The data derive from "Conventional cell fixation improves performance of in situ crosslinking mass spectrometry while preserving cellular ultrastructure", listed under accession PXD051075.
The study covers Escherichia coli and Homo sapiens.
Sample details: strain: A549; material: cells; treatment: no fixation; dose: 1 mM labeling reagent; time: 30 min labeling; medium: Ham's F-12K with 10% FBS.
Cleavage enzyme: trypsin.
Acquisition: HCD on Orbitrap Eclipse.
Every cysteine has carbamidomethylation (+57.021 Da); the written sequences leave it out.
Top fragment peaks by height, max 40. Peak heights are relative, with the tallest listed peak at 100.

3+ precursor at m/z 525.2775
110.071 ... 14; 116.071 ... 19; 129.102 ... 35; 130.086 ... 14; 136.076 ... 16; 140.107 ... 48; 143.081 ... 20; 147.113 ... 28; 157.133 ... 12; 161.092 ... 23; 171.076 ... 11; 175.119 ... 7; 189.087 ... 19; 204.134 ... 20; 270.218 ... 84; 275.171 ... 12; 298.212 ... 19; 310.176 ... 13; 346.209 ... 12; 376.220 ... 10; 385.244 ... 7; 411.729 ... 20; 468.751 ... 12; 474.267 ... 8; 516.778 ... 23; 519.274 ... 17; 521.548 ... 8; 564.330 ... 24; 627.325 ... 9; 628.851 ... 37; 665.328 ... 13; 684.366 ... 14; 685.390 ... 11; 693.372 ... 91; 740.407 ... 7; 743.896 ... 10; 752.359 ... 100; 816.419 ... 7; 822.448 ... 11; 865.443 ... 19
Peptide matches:
* STEEARK(+56.03)ELQAAGK, likely, 80%
* other, long shot, 20%
Measured neutral mass: 1572.811 Da
Ions assigned: y1 147.113; y2 204.134; y3 275.171; y4 346.209; y5 474.267; y10++ 564.330; y11++ 628.851; y12++ 693.372; y13++ 743.896; b2 189.087; y1-H2O 129.102; y1-NH3 130.086; y12-H2O++ 684.366; b2-H2O 171.076; a2 161.092; prec-H2O+++ 519.274